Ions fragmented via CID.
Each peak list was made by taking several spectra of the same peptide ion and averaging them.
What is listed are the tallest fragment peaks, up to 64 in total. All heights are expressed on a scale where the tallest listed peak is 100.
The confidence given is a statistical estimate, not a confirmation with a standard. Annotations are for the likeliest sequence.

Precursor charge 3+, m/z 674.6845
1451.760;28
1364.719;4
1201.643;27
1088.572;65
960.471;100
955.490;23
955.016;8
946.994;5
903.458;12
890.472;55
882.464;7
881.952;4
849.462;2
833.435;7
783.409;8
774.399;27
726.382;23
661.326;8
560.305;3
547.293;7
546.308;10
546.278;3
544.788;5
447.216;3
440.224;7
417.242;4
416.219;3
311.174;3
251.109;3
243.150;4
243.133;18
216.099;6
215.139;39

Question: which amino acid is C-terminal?
Arginine (R).

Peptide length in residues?
17 residues.

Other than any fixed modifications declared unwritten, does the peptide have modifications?
No reportable modification.

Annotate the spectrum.
960.471 y8+ | 1088.572 y9+ | 890.472 y15++ | 215.139 a2+ | 1451.760 y12+ | 1201.643 y10+ | 774.399 y6+ | 726.382 y12++ | 243.133 b2+ | 903.458 y7+ | 955.016 y16++ | 661.326 y5+ | 440.224 b4-H2O+ | 833.435 y14++ | 882.464 y15-NH3++ isotope | 216.099 int NT | 544.788 y9++ | 417.242 y3+ | 881.952 y15-NH3++ | 1364.719 y11+ | 251.109 int SY | 416.219 int NTIS | 546.278 y4+ | 560.305 b10++

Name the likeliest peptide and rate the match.
IENTISYIKGELDELER - 0.99

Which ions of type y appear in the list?
y3, y4, y5, y6, y7, y8, y9, y10, y11, y12, y14, y15 and y16.

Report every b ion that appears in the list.
b2 and b10.

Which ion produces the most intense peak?
The ion y8+ gives the peak at m/z 960.471; it corresponds to the last 8 residues (GELDELER), charge 1+.